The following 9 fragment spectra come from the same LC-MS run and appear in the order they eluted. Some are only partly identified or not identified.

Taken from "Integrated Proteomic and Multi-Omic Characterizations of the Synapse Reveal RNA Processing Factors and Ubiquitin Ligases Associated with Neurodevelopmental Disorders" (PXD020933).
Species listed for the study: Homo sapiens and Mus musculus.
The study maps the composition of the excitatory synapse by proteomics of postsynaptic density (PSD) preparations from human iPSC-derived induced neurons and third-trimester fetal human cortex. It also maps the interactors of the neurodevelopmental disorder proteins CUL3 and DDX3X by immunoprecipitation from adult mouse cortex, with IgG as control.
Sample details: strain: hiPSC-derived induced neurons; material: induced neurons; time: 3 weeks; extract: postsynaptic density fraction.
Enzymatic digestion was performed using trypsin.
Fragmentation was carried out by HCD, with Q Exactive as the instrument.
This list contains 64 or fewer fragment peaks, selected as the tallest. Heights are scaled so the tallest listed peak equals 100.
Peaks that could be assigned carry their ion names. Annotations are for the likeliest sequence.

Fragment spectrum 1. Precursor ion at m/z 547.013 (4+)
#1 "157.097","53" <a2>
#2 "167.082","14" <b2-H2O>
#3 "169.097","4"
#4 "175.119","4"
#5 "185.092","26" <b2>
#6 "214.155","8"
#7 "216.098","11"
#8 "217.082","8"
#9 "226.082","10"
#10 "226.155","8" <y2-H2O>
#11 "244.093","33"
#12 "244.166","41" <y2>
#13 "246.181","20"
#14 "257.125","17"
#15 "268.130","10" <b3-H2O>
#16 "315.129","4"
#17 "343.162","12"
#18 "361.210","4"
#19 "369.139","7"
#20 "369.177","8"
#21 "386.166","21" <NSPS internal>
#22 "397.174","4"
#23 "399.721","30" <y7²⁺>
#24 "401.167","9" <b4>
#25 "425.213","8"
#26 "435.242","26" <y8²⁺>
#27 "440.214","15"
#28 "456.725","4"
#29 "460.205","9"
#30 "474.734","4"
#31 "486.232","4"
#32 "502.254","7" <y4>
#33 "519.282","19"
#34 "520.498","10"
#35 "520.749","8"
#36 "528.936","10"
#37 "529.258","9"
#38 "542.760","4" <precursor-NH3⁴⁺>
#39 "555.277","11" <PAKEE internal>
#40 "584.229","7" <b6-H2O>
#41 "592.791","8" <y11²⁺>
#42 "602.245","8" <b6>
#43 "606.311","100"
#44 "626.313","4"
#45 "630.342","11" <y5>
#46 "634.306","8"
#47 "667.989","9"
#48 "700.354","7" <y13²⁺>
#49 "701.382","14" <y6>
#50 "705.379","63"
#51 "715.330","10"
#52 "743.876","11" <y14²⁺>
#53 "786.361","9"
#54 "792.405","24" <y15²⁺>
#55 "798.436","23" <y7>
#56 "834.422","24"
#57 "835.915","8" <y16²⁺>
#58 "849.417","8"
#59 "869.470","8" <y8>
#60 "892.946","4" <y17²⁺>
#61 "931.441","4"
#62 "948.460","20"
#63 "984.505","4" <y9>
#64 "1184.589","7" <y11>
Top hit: [Delta:H(2)C(2)]-ASTDNSPSSKAEDAPAKEEPK
ID confidence: 75%

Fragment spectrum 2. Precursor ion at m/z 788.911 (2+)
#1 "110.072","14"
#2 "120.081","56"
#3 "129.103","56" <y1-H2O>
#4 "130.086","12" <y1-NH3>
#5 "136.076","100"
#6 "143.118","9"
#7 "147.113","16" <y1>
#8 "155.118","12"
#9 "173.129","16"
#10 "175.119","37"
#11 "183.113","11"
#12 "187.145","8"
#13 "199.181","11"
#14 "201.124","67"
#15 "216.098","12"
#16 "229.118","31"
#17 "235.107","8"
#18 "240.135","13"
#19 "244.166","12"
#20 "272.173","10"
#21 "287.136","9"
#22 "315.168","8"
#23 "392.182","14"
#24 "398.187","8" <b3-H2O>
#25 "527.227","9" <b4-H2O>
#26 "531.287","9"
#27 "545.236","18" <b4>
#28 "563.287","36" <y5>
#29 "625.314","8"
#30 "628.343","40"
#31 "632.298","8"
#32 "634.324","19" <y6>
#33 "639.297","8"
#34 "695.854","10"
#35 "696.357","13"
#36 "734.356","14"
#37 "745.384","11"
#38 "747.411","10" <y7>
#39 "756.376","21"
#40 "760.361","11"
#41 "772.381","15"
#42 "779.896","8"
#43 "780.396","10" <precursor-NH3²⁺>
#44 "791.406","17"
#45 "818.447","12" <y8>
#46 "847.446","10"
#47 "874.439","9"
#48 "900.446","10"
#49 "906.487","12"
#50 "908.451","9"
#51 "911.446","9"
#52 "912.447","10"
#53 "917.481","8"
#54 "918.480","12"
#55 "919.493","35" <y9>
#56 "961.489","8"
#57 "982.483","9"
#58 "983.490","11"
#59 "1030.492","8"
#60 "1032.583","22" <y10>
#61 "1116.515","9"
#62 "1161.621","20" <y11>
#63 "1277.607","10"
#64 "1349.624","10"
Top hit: [Formyl]-MQKEITALAPSTMK
ID confidence: 55%
Runners-up: MQK[Formyl]EITALAPSTMK, 30%
The doubt is over which residue is modified.

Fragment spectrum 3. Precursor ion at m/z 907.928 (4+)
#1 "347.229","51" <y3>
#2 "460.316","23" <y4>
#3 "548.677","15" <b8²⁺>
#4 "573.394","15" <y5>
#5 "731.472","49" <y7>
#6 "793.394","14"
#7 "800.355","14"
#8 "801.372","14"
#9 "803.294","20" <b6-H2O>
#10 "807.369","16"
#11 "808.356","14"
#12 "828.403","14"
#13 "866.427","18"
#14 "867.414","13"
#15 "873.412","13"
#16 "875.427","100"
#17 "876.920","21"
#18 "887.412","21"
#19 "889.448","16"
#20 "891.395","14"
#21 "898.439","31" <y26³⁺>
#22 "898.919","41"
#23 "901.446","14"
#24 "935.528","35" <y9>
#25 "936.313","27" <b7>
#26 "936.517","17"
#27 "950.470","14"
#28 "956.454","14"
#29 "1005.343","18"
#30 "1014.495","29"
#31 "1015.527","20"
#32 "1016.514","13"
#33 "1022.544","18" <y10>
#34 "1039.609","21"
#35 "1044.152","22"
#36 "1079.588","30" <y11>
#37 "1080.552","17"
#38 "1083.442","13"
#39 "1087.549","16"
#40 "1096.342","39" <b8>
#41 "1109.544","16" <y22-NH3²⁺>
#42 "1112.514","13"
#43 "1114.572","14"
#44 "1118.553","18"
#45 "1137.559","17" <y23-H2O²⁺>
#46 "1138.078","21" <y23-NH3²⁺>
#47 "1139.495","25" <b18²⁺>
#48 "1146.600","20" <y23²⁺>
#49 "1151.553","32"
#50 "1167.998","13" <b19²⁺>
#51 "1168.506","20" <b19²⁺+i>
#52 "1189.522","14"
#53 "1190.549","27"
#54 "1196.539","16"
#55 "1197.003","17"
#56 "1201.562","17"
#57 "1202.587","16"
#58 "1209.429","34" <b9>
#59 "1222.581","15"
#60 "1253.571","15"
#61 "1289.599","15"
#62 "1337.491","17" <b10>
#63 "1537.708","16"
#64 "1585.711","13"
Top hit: KEC[Carbamidomethyl]ENC[Carbamidomethyl]DC[Carbamidomethyl]LQGFQLTH[Carbamidomethyl]SLGGGTGSGM[Oxidation]GTLLISK
ID confidence: 35%

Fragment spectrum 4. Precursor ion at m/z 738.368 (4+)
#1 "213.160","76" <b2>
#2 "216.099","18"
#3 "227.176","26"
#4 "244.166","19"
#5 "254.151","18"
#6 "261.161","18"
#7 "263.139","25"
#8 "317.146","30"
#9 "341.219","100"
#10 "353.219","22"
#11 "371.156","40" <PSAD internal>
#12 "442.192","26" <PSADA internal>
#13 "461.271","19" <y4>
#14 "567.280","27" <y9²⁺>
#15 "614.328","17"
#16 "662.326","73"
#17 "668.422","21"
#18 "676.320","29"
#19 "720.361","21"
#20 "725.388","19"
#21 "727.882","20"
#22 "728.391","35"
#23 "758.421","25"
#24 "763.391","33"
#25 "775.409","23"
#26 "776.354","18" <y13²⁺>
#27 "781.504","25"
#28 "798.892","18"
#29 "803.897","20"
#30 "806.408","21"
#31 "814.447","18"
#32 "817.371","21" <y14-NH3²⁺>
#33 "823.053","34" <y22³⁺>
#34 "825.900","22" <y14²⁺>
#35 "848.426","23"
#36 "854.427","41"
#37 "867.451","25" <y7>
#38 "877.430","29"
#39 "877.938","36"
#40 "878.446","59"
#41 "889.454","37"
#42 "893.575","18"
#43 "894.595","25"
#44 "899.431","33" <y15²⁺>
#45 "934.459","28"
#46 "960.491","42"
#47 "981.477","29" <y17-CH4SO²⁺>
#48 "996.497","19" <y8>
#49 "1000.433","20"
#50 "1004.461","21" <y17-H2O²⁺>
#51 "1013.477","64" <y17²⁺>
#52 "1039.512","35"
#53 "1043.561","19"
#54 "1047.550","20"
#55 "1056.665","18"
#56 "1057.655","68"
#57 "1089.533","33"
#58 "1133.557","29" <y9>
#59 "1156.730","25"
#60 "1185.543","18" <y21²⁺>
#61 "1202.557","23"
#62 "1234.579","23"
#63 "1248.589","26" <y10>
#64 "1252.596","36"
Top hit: VIISAPSADAPMFVM[Oxidation]GVN[Deamidated]HEKYDNSLK
ID confidence: 90%
Mods: oxidation on M15 and deamidation on N18
Residues whose order the peaks leave open: V1-I2, I3-A5, S7-A10, P11-M12, M15-V17, K21-D23, N24-K27

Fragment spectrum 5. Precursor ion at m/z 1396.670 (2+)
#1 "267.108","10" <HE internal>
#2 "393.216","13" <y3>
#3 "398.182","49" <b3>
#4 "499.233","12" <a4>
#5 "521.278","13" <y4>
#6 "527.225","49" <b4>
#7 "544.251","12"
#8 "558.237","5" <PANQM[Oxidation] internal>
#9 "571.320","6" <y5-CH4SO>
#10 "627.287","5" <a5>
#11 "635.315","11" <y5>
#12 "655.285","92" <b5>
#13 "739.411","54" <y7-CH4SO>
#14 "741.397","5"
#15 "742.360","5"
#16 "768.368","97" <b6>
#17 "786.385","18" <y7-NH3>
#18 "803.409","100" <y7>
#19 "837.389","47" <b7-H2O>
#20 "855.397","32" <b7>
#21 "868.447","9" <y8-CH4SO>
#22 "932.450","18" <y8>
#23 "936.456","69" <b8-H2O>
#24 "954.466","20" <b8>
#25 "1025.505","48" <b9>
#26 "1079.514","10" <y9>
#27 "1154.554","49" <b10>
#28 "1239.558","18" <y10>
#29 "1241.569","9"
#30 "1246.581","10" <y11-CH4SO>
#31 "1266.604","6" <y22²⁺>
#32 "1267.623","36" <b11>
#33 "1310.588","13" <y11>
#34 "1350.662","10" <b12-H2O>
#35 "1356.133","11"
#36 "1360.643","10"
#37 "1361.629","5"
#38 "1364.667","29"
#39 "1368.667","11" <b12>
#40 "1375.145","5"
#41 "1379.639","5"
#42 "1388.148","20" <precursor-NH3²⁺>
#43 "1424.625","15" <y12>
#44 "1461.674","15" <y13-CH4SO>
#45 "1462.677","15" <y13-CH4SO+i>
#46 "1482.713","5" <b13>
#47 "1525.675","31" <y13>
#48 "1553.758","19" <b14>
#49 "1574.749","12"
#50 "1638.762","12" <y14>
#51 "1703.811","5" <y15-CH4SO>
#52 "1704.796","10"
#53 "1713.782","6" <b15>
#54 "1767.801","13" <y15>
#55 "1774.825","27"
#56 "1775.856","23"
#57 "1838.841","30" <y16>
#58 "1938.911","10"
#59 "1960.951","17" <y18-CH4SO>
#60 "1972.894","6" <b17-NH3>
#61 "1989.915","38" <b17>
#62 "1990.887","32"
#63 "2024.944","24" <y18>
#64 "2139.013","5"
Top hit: [Delta:H(2)C(2)]-AYHEQLSVAEITNAC[Carbamidomethyl]FEPANQM[Oxidation]VK
ID confidence: 90%
Mods: an acetaldehyde adduct on the N-terminus, carbamidomethylation on C15 and oxidation on M22
Residues whose order the peaks leave open: A1-Y2, P18-A19, M22-K24

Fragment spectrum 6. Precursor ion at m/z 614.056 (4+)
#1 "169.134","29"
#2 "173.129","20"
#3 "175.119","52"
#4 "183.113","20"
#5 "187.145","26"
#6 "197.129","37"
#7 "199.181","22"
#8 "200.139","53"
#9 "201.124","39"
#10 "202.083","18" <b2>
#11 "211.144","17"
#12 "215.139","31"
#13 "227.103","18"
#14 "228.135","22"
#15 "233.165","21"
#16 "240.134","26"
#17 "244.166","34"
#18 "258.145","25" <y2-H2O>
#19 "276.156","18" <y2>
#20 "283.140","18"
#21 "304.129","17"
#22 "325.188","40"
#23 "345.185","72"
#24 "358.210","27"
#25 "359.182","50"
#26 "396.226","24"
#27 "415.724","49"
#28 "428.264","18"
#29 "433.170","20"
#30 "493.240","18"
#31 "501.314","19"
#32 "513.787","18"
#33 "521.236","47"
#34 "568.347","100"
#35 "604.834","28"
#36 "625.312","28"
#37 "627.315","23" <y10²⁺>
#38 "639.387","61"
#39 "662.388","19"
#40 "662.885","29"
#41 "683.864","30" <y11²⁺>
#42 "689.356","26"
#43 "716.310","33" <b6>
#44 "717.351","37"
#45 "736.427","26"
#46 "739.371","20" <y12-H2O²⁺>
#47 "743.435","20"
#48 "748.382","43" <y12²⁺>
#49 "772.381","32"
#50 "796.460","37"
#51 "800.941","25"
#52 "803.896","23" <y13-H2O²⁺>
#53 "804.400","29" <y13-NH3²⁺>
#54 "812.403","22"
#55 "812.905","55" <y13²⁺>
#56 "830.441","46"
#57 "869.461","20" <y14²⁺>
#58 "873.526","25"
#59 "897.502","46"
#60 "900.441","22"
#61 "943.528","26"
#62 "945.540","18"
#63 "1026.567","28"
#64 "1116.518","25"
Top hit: SNEKQELQ[Deamidated]ELNDRFANFIEK
ID confidence: 80%
Runners-up: SNEKQELQELNDRFANFIEK selected as M+1, 5%
A deamidated peptide is hard to tell from a heavier isotope of the unmodified one.

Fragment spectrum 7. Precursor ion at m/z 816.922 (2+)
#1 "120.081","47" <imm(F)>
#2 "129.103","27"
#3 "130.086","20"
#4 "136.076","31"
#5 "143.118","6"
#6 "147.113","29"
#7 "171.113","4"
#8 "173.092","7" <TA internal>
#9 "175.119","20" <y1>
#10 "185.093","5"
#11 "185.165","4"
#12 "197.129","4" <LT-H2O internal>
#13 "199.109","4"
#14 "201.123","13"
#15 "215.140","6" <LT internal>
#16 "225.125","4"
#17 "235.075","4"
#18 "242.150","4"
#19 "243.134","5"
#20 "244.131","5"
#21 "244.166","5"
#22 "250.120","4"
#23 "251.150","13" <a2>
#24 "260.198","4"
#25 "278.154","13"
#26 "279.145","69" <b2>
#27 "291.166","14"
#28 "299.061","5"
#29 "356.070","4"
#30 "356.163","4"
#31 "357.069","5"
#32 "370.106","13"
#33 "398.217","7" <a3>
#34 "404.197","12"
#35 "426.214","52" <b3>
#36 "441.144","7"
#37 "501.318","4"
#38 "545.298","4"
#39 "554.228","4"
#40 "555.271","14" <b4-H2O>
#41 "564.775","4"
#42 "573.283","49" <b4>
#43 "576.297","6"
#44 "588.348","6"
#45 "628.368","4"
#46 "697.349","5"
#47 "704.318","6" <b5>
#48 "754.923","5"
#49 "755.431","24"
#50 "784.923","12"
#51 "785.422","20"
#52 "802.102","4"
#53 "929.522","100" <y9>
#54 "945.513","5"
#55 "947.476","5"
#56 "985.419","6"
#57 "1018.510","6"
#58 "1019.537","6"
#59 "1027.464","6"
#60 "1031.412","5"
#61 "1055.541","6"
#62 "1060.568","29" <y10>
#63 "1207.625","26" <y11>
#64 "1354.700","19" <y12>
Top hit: [Formyl]-LHFFMPGFAPLTAR
ID confidence: 40%

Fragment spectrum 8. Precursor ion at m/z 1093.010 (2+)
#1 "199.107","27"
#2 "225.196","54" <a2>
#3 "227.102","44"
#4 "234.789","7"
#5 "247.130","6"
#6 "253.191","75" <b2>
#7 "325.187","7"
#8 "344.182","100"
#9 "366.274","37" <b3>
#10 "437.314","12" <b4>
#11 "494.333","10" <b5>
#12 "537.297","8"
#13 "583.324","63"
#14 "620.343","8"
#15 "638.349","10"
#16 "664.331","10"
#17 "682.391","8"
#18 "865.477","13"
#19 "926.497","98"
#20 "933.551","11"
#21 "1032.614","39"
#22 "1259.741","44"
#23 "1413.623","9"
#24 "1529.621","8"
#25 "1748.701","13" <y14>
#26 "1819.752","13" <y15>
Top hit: [Delta:H(2)C(2)]-LLLAGYDDFNC[Carbamidomethyl]NIWDAMK
ID confidence: 40%

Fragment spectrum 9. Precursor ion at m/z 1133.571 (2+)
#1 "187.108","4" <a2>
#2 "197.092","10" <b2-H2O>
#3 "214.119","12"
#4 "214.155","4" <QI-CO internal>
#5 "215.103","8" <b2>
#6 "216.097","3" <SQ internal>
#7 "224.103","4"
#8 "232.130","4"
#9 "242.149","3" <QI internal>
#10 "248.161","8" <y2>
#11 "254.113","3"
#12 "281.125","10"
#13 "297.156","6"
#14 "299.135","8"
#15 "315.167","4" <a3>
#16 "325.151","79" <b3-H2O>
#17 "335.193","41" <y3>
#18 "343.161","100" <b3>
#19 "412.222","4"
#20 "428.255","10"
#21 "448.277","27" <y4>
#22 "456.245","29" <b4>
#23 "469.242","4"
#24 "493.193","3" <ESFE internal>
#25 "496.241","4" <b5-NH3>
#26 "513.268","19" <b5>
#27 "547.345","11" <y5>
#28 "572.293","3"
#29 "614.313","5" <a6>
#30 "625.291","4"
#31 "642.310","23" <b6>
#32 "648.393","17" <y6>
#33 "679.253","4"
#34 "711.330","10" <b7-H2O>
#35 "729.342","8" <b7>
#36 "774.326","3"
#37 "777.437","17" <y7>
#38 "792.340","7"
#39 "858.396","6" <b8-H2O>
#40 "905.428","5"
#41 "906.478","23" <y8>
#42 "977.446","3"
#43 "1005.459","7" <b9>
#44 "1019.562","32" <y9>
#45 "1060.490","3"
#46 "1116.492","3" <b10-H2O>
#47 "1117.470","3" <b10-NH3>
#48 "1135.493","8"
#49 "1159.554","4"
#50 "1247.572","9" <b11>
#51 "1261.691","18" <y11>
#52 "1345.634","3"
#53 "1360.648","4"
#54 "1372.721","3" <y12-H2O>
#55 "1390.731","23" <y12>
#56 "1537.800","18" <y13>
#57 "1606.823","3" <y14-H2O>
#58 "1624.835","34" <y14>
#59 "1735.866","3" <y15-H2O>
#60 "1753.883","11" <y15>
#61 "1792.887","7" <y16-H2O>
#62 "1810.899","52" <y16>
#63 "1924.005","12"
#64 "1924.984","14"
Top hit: [Delta:H(2)C(2)]-TSQIGESFEEILEETVISTK
ID confidence: 75%